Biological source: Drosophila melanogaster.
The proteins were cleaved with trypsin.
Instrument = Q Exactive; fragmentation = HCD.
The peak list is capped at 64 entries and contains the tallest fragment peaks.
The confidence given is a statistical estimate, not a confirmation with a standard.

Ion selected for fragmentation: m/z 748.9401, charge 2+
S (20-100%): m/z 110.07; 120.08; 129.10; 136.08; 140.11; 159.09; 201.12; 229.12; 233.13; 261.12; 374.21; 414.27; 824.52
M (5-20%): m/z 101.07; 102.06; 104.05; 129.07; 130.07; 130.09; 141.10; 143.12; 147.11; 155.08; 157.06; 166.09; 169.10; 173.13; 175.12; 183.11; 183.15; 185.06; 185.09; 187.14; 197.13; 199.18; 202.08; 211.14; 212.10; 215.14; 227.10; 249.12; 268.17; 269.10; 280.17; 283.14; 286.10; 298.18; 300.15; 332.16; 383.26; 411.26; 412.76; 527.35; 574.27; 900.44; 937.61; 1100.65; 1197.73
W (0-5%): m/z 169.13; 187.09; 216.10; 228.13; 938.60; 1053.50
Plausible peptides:
1) DLAPYLPSIIPGLK | 99%
Elemental formula: C72H117N15O19
Monoisotopic mass: 1495.8650 Da
Precursor mass error: +0.4 ppm
Intensity explained: 47%
From protein: Lethal (3) 80Fj, isoform A (l(3)80Fj, Q7PLL6)
Taxon: Drosophila melanogaster
Order not fixed by the main ion series: D1-L2, P7-I9, P11-L13
Peak annotations:
ion	m/z
y1-H2O	129.10
y1-NH3	130.09
Imm-Y	136.08
y1	147.11
a2	201.12
b2	229.12
internal IPG	268.17
internal LPS-H2O	280.17
internal LPS	298.18
b3	300.15
internal APY	332.16
internal PYL	374.21
internal LPSI	411.26
y8++	412.76
y4	414.27
y5	527.35
y8	824.52
y9	937.61
y10	1100.65
y11	1197.73